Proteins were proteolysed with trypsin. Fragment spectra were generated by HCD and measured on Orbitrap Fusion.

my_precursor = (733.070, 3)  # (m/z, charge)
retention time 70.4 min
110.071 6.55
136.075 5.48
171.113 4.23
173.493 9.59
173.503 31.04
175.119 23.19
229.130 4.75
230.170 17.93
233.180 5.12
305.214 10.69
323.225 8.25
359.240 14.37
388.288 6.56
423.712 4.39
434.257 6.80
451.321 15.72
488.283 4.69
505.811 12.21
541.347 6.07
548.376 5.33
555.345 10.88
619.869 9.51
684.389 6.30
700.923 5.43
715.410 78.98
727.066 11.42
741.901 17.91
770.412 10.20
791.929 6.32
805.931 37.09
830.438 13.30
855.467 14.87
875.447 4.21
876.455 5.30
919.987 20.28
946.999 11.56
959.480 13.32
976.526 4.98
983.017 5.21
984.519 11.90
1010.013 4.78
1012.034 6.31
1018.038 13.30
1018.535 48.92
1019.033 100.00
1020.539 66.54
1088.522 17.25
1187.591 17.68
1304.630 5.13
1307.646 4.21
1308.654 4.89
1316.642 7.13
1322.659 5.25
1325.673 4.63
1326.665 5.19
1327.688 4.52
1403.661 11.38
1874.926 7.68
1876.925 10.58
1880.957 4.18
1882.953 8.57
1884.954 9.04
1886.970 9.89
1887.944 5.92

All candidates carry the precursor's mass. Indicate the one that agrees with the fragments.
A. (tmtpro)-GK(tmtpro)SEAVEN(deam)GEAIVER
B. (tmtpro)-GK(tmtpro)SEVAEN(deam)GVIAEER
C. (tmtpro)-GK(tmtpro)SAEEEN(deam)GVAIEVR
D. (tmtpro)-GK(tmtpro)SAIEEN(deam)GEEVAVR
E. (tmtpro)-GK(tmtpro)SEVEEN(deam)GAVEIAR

E ((tmtpro)-GK(tmtpro)SEVEEN(deam)GAVEIAR). b and y ions matched in the spectrum: 7 for A, 8 for B, 5 for C, 4 for D and 20 for E.

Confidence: confident
Interpreted peaks: y_7 (715.410), b_10++ (805.931), y_1 (175.119), b_12++ (919.987), b_8++ (741.901), y_11 (1187.591), y_10 (1088.522), b_11++ (855.467), y_3 (359.240), y_9 (959.480), y_8 (830.438), b_4++ (505.811), p-H2O+++ (727.066), y_13 (1403.661), b_5++ (555.345), intact tag (305.214), b_9++ (770.412), b_6++ (619.869), y_12 (1316.642), b_7++ (684.389), b_13++ (976.526), y_2-NH3 (229.130), y_4 (488.283), internal-AV (171.113)